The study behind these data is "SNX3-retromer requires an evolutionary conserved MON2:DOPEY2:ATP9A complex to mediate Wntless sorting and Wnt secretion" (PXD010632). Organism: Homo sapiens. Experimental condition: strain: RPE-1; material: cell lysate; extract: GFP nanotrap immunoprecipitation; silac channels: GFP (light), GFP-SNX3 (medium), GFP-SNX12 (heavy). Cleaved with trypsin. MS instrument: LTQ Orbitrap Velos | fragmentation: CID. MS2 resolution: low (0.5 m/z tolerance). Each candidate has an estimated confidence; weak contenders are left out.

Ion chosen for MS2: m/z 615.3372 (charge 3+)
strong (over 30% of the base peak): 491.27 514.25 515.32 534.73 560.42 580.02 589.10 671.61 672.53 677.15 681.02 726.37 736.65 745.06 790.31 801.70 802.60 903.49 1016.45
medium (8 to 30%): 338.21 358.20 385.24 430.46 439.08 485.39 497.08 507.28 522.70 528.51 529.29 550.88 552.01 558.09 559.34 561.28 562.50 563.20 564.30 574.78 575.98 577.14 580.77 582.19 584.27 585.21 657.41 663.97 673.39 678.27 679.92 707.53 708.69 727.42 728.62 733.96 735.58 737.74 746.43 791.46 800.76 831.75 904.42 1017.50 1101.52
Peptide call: EILQQLHQQLVEAER(+10) (confident)
Chemical formula: C73[13C]6H132N20[15N]4O26
Matched intensity: 28%
Backbone bonds with an ion: 7 of 14
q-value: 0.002
From protein: LisH domain-containing protein ARMC9 (ARMC9, Q7Z3E5)
Species: Homo sapiens
Measured neutral mass: 1842.990 Da
Order not fixed by the main ion series: E1-I2, Q5-L6, H7-Q9, L10-V11, A13-R15
Fragment ions:
y13(2+)	801.70
y9(2+)	560.42
y12(2+)	745.06
y11(2+)	681.02
y13(3+)	534.73
y4	514.25
y6	726.37
b3-H2O	338.21
y6 13C	727.42
y3	385.24